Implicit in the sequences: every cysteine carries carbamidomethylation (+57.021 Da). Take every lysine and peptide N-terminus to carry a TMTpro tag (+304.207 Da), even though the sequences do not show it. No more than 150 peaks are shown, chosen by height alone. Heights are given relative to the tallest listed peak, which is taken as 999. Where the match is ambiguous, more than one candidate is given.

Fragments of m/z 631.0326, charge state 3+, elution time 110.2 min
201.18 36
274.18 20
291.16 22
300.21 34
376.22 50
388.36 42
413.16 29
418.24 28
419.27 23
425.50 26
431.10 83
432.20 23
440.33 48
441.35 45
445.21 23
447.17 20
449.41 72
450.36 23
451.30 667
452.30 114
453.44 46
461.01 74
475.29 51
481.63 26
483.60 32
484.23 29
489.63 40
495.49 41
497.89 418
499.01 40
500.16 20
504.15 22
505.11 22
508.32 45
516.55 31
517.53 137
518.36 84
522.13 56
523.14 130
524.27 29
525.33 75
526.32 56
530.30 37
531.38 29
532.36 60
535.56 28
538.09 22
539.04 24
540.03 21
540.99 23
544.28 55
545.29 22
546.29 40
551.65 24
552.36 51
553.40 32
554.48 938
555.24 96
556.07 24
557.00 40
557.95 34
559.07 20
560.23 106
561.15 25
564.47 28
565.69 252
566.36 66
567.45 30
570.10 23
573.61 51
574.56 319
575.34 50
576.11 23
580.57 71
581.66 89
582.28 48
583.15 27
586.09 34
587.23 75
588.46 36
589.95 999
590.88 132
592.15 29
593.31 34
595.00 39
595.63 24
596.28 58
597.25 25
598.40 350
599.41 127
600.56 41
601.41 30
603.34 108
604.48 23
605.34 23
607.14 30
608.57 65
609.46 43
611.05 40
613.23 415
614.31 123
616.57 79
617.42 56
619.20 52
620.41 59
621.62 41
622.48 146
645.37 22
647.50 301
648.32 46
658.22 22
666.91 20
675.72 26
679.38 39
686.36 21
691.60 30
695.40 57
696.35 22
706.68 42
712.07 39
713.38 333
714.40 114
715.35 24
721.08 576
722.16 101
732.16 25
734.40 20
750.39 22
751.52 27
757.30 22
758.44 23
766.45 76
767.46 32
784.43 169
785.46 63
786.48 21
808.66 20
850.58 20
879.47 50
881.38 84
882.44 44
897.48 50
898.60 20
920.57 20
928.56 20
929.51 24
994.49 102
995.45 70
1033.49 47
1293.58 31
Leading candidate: NIFSDILADFK
How sure: 0.99
Could also be: none found
PTMs: only the fixed ones | Theoretical neutral mass: 1890.0748 Da | Mass error: +0.6 ppm | Intensity explained: 47% | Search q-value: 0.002 | Protein: 4-aminobutyrate aminotransferase, mitochondrial (ABAT, P80404) | Neutral mass: 1890.076 Da | Cleavage: one end was not made by the enzyme | Order not shown by the fragments: N1-I2, S4-D5
Interpreted peaks:
- 451.30: y(1)
- 598.40: y(2)
- 713.38: y(3)
- 784.43: y(4)
- 897.48: y(5)
- 532.36: b(2)
- 679.38: b(3)
- 881.38: b(5)
- 994.49: b(6)
- 497.89: b(6)(2+)
- 554.48: b(7)(2+)
- 589.95: b(8)(2+)
- 647.50: b(9)(2+)
- 721.08: b(10)(2+)
- 695.40: y(3)-18
- 452.30: y(1) isotope
- 599.41: y(2) isotope
- 714.40: y(3) isotope
- 785.46: y(4) isotope
- 882.44: b(5) isotope
- 898.60: y(5) isotope
- 995.45: b(6) isotope

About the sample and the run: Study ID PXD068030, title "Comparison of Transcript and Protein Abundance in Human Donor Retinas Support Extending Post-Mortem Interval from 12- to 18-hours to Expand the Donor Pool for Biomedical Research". Material from Homo sapiens was analysed. Enzyme: trypsin. Tandem mass spectra were obtained on Orbitrap Eclipse by means of CID fragmentation. Fragment tolerance: 0.5 m/z.